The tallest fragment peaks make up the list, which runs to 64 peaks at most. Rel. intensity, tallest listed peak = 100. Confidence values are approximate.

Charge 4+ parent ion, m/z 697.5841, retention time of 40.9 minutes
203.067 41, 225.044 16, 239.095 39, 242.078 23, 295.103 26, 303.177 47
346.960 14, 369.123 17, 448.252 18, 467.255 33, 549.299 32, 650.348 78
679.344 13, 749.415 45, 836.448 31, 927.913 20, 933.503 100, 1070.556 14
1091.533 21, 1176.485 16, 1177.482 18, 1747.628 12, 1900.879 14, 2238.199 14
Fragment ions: [(203.067, "b2"), (242.078, "b3-H2O"), (448.252, "y4"), (467.255, "y9++"), (549.299, "y5"), (650.348, "y6"), (749.415, "y7"), (836.448, "y8"), (927.913, "b19++"), (933.503, "y9"), (1070.556, "y10"), (1176.485, "b12"), (1177.482, "b12 iso1")]
Putative peptide: DSGSNNTKGEADGKEGAVHPSVTTTATR (prob. 90%)
PTMs: none
Molecular formula: C111H183N37O47
Intensity explained: 67%
Bonds covered: 9 of 27
Protein match: tRNA pseudouridine synthase A-like protein (LtaPh_1909300, A0A640KFM5)
Protein positions: 57-84
Taxon: Leishmania tarentolae

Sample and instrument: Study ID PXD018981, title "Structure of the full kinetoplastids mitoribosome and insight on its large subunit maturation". The study covers Leishmania tarentolae and Trypanosoma cruzi cruzi. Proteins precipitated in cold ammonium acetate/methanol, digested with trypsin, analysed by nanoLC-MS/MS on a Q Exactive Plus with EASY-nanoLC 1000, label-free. Protein cleavage by trypsin. Fragmented by HCD.